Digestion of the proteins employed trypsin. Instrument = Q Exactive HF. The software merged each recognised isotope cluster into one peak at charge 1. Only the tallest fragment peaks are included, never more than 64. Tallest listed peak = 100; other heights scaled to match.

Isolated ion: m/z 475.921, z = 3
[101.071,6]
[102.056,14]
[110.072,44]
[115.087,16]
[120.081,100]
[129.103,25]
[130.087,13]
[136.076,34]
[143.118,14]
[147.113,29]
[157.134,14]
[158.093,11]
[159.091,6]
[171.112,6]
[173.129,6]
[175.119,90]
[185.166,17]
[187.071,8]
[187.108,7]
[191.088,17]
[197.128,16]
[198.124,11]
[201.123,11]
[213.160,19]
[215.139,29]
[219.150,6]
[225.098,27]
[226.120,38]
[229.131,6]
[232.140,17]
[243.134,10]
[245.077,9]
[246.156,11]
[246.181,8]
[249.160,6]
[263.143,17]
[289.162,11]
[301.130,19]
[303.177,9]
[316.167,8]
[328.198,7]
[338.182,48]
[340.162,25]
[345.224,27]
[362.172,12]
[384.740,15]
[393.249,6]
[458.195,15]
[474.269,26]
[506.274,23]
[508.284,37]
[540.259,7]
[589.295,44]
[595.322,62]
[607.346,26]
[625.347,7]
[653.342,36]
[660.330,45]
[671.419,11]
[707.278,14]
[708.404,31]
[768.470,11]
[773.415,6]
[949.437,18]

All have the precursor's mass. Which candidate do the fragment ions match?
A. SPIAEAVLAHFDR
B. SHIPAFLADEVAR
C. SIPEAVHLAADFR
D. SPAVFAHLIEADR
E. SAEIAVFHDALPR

The answer is B.

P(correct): 0.99
Fragment assignments: immonium E = 102.056, immonium H = 110.072, immonium F = 120.081, int VA-CO = 143.118, y1-NH3 = 158.093, int VA = 171.112, y1 = 175.119, int AD = 187.071, b2 = 225.098, y2-NH3 = 229.131, int DE = 245.077, y2 = 246.156, int PAF = 316.167, y3-NH3 = 328.198, b3 = 338.182, y3 = 345.224, y4 = 474.269, b5 = 506.274, y5 = 589.295, a6 = 625.347, b6 = 653.342, y6 = 660.330, y7 = 773.415